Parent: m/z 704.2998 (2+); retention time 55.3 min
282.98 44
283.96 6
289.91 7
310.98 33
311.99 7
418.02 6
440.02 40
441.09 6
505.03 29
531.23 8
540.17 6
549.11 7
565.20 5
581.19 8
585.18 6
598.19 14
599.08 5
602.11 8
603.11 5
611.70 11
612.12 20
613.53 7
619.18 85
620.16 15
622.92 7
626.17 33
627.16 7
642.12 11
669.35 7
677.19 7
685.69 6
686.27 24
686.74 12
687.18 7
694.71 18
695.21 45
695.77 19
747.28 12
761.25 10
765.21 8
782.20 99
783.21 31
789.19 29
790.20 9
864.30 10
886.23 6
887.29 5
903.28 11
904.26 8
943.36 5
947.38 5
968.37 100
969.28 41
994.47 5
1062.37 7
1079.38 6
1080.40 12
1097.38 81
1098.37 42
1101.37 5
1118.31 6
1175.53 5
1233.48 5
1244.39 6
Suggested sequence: YFEWYNSQDR
Est. probability: 0.99
PTMs: none
Calculated mass: 1406.5891 Da
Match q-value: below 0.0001
Measured neutral mass: 1406.585 Da
Stretches of unproven order: none
Annotated peaks:
282.98  a2
289.91  y2
310.98  b2
418.02  y3
440.02  b3
441.09  b3 isotope
505.03  y4
549.11  y8++
598.19  a4
602.11  y5-NH3
619.18  y5
620.16  y5 isotope
626.17  b4
627.16  b4 isotope
695.21  parent-H2O++
761.25  a5
765.21  y6-NH3
782.20  y6
783.21  y6 isotope
789.19  b5
790.20  b5 isotope
886.23  b6-NH3
903.28  b6
904.26  b6 isotope
968.37  y7
969.28  y7 isotope
1079.38  y8-H2O
1080.40  y8-NH3
1097.38  y8
1098.37  y8 isotope
1101.37  b8-NH3
1118.31  b8
1233.48  b9
1244.39  y9

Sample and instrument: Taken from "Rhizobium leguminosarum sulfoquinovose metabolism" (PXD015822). Organism of origin: Rhizobium cf. leguminosarum. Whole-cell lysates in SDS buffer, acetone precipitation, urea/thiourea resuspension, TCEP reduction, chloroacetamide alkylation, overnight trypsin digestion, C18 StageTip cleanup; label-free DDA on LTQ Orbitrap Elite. Sample details: material: whole cell lysate; treatment: sulfoquinovose. Cleaved with trypsin. Acquisition: CID on LTQ Orbitrap Elite. The fragment scans are low resolution (about ±0.5 m/z).